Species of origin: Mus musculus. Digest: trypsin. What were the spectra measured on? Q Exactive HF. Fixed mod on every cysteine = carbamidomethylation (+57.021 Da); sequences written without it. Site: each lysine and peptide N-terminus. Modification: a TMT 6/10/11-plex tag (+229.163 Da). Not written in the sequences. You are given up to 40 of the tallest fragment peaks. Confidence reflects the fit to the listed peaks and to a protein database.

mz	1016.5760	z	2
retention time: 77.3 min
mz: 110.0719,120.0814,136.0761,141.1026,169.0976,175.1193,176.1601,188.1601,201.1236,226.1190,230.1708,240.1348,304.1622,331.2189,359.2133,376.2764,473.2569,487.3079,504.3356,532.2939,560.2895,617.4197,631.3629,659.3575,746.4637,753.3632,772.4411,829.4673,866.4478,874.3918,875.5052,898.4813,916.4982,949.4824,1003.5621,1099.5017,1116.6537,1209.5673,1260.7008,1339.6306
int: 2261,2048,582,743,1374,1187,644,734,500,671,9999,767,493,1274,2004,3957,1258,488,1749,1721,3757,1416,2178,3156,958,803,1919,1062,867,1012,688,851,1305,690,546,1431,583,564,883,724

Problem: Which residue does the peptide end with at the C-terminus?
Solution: Lysine, written K.

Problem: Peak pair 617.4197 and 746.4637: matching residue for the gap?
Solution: That is a gap of 129.0440, so it matches glutamate (E) (residue mass 129.0426).

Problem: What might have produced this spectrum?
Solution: ENSVLGSIQEELQK 99%

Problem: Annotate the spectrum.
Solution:
internal SI 201.1236
tag ion 230.1708
a1 331.2189
b1 359.2133
y1 376.2764
b2 473.2569
y2-NH3 487.3079
y2 504.3356
a3 532.2939
b3 560.2895
y3 617.4197
a4 631.3629
b4 659.3575
y4 746.4637
b5 772.4411
b6 829.4673
y5 875.5052
b7-H2O 898.4813
b7 916.4982
y6 1003.5621
y7 1116.6537
y9 1260.7008